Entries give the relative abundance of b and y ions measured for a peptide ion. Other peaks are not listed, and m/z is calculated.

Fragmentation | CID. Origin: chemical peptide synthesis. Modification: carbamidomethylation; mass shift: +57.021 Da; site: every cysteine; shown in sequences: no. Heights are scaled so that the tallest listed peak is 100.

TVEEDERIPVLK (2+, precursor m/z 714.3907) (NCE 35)
    201.123	1 = b2
    260.197	22 = y2
    330.166	4 = b3
    359.265	4 = y3
    363.255	1 = y6 2+
    427.777	12 = y7 2+
    430.193	4 = b7 2+
    456.318	60 = y4
    459.209	3 = b4
    485.290	21 = y8 2+
    486.735	5 = b8 2+
    535.262	14 = b9 2+
    549.811	28 = y9 2+
    569.402	13 = y5
    574.235	10 = b5
    584.796	11 = b10 2+
    614.333	68 = y10 2+
    641.338	8 = b11 2+
    663.867	13 = y11 2+
    703.278	3 = b6
    725.503	21 = y6
    854.546	46 = y7
    859.379	33 = b7
    969.573	25 = y8
    972.463	100 = b8
    1069.516	5 = b9
    1098.615	18 = y9
    1168.584	98 = b10
    1227.658	37 = y10
    1281.668	71 = b11
    1326.726	1 = y11

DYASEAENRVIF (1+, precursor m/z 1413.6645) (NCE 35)
    437.167	1 = b4
    534.340	1 = y4
    566.209	1 = b5
    637.246	1 = b6
    648.383	12 = y5
    766.289	1 = b7
    777.425	1 = y6
    848.462	17 = y7
    880.332	1 = b8
    977.505	1 = y8
    1036.433	10 = b9
    1064.537	2 = y9
    1135.501	8 = b10
    1135.574	8 = y10
    1248.585	11 = b11
    1298.638	100 = y11

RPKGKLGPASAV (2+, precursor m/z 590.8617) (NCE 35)
    254.161	5 = b2
    276.155	1 = y3
    369.243	1 = b7 2+
    371.727	1 = y8 2+
    382.256	5 = b3
    417.769	2 = b8 2+
    439.278	5 = b4
    444.245	9 = y5
    453.288	36 = b9 2+
    464.285	1 = y10 2+
    496.804	38 = b10 2+
    501.267	5 = y6
    512.811	14 = y11 2+
    532.322	100 = b11 2+
    567.373	15 = b5
    614.351	2 = y7
    680.457	10 = b6
    737.478	9 = b7
    742.446	1 = y8
    799.467	4 = y9
    834.531	1 = b8
    905.568	4 = b9
    927.562	4 = y10
    992.600	1 = b10
    1024.615	9 = y11